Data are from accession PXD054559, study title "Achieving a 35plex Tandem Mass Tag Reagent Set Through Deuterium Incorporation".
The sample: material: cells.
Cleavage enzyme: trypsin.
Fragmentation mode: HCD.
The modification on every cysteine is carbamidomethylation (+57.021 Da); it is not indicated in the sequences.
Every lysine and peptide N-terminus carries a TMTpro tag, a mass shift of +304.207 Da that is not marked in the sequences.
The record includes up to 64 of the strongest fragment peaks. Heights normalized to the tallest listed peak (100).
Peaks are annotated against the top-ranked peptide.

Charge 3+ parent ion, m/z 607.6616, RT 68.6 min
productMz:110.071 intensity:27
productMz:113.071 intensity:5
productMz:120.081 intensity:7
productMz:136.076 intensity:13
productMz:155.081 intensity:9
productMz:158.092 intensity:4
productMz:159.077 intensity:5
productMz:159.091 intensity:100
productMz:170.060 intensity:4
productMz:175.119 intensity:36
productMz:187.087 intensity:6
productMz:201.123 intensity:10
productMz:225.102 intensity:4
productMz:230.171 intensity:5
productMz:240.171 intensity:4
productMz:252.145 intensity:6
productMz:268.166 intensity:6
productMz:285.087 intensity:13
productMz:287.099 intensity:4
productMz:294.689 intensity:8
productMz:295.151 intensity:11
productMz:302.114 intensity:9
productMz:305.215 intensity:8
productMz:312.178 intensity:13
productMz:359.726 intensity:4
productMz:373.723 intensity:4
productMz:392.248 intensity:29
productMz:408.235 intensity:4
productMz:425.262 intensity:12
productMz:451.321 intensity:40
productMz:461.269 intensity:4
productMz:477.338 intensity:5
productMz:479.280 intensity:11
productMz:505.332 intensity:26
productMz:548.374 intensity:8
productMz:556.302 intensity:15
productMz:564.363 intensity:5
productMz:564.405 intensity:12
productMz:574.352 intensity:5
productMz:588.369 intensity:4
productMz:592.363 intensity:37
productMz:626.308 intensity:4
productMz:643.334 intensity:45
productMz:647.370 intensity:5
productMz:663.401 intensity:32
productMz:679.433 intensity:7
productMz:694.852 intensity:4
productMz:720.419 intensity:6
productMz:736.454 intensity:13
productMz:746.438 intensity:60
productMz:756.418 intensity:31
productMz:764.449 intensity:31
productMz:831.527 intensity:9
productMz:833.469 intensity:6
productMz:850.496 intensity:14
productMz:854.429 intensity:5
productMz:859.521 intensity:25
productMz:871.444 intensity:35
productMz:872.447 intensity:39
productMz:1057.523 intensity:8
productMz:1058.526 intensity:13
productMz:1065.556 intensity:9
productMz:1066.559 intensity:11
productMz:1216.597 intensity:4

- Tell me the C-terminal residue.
  Arginine, symbol R.

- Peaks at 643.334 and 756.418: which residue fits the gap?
  The peaks are 113.084 apart, matching leucine or isoleucine (L/I) with residue mass 113.084.

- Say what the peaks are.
  175.119 y1 +R
312.178 y2 +H
425.262 y3 +L
556.302 y4 +M
643.334 y5 +S
756.418 y6 +L
871.444 y7 +D
1057.523 y8 +W
392.248 b1 +S
505.332 b2 +L
663.401 b4 +TG
764.449 b5 +T
1065.556 b7 +WD
158.092 y1-NH3
295.151 y2-NH3
408.235 y3-NH3
626.308 y5-NH3
588.369 b3-H2O
746.438 b5-H2O
477.338 a2
736.454 a5
159.077 int TG
201.123 int LS
302.114 int WD
110.071 H immonium
159.091 W immonium
305.215 whole tag
872.447 y7 iso1
1066.559 b7 iso1

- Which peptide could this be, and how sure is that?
  SLTGTWDLSMLHR
Assignment confidence: 0.99

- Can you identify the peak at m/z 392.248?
  m/z 392.248 is identified as b1, representing the first residue (S), charge 1+.

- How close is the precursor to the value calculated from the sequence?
  The deviation from the calculated m/z of 607.6598 is +3.0 ppm.

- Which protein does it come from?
  Epididymis-specific alpha-mannosidase (MAN2B2, Q9Y2E5), residues 954 to 966.